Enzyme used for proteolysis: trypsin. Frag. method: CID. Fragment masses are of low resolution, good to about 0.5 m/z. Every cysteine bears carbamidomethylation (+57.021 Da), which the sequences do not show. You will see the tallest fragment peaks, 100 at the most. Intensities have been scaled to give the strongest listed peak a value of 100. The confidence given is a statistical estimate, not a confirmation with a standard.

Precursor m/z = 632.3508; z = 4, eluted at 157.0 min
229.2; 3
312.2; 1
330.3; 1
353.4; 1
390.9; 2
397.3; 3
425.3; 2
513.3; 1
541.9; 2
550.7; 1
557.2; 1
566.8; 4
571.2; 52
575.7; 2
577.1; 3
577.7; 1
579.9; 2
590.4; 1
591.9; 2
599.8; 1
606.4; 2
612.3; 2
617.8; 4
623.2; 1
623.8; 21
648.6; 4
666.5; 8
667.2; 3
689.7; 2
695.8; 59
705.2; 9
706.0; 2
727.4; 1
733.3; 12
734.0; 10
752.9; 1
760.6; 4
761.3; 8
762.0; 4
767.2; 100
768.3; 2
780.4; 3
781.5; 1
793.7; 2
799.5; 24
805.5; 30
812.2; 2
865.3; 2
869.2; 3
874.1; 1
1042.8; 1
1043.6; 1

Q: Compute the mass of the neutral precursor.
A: 2525.374 Da; that is (m/z − 1.00728) times 4.

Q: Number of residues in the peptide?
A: A total of 22 residues.

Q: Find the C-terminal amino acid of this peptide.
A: It is histidine (H).

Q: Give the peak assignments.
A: y5 = 612.3 | y7 +PA = 780.4 | y7^2 = 390.9 | y10^2 +HHQ = 591.9 | y11^2 +I = 648.6 | y12^2 +L = 705.2 | y14^3 +TI = 541.9 | y15^2 +N = 869.2 | y18^3 +SFL = 695.8 | y19^3 +L = 733.3 | y20^3 +T = 767.2 | y21^3 +D = 805.5 | b2 +ID = 229.2 | b4-18 = 425.3 | y21-18^3 or y21-17^3 = 799.5 | y7 iso1 = 781.5

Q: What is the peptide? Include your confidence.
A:
* IDTLSFLNTILIHHQPAVFLPH (99%)

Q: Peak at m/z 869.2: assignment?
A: The signal at m/z 869.2 is annotated y15^2: the last 15 residues (NTILIHHQPAVFLPH), charge 2+.

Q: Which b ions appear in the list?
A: b2.